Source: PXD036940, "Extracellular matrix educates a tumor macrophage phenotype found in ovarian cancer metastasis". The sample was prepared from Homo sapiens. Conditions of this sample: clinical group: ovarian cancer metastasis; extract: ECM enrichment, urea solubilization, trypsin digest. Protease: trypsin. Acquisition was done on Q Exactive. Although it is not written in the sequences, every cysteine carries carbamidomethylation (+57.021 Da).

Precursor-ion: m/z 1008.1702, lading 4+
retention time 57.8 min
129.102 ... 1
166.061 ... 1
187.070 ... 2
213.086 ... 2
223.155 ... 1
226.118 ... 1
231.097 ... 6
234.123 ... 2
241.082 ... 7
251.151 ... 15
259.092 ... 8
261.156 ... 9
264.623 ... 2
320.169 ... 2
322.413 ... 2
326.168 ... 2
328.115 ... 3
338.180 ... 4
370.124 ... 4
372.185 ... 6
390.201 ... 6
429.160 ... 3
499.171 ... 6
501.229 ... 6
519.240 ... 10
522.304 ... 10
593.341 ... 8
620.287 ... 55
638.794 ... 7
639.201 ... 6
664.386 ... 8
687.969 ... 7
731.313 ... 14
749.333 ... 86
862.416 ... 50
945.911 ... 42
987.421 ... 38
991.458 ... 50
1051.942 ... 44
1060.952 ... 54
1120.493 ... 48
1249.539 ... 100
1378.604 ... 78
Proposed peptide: LHSLAAAQEEDHEDQTDTEGEDTEEEEELETEENK - 99%
Modifications: none | Theoretical neutral mass: 4028.6527 Da | Precursor error: -0.2 ppm | Bond coverage: 17 of 34 | Protein: Perilipin-1 (PLIN1, O60240) | Residues: 284-318 | Species: Homo sapiens | Observed mass: 4028.652 Da | Residues whose order the peaks leave open: L1-H2, L4-A5, Q8-D17, T18-E19, G20-E24, N34-K35
Assigned peaks: [(129.102, "y1-H2O"), (187.070, "EG internal"), (213.086, "TE-H2O internal"), (223.155, "a2"), (231.097, "TE internal"), (241.082, "EE-H2O internal"), (251.151, "b2"), (259.092, "EE internal"), (261.156, "y2"), (320.169, "b3-H2O"), (338.180, "b3"), (372.185, "y3-H2O"), (390.201, "y3"), (501.229, "y4-H2O"), (519.240, "y4"), (522.304, "b5"), (593.341, "b6"), (620.287, "y5"), (664.386, "b7"), (731.313, "y6-H2O"), (749.333, "y6"), (862.416, "y7"), (945.911, "b17++"), (987.421, "b18-H2O++"), (991.458, "y8"), (1051.942, "b19-H2O++"), (1060.952, "b19++"), (1120.493, "y9"), (1249.539, "y10"), (1378.604, "y11")]